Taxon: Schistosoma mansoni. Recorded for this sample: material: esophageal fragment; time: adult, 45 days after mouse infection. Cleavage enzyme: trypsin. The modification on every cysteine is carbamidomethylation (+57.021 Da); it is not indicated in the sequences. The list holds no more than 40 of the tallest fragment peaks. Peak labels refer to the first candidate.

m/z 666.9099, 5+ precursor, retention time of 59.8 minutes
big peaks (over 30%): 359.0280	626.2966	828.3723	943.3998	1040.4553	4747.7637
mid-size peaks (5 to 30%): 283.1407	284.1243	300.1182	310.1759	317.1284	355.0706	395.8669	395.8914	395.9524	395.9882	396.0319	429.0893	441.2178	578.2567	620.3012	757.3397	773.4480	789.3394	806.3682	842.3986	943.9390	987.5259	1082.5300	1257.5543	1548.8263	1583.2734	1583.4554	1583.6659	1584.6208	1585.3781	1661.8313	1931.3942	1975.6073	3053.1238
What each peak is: 310.18 y2, 441.22 y3, 626.30 y5, 757.34 y6, 828.37 y7, 943.40 y8, 1040.46 y9, 842.40 y22+++, 578.26 b5, 806.37 b7, 283.14 b3-NH3, 789.34 b7-NH3, 943.94 b17-H2O++, 284.12 int. PDA, 300.12 int. SPD, 317.13 int. MAN
Best candidate: NGKYDLDFKNPHSAESTWLSPDAMANMYK - very likely, 90%
Modified residues: none | Elemental formula: C147H216N38O47S2 | Theoretical neutral mass: 3329.5121 Da | Precursor mass error: +0.3 ppm | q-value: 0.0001 | Residues the ladder does not order: N1-D5, L6-D7, F8-S20, A25-N26, Y28-K29